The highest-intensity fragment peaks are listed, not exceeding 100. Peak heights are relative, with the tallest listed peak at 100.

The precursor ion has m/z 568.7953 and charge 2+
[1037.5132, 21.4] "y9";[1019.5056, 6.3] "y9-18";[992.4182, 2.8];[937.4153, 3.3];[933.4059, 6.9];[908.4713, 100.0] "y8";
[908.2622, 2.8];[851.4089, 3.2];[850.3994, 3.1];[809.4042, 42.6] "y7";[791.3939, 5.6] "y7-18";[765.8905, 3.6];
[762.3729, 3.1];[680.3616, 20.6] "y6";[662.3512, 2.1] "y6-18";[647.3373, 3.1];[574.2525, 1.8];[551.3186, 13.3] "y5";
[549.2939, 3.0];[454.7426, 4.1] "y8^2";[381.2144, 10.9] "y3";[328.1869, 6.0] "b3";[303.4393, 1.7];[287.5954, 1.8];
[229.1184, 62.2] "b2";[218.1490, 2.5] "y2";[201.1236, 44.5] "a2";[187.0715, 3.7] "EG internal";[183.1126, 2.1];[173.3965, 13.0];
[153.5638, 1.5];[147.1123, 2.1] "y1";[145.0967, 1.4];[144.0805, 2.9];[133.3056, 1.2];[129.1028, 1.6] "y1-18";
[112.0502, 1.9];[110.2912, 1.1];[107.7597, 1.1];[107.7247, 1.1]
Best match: VEVEEGIYAK
Estimated confidence: confident
Modified residues: none
Formula: C51H81N11O18
Calculated monoisotopic mass: 1135.5761 Da
Bond coverage: 8 of 9
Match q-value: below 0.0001
Species: Ferrimicrobium acidiphilum
Neutral mass: 1135.576 Da
Termini: one end was not made by the enzyme

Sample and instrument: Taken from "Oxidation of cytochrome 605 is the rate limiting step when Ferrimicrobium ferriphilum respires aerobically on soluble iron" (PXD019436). Sample from Ferrimicrobium acidiphilum DSM 19497. Peptides were produced with trypsin as the protease. Acquired on Orbitrap Fusion with HCD.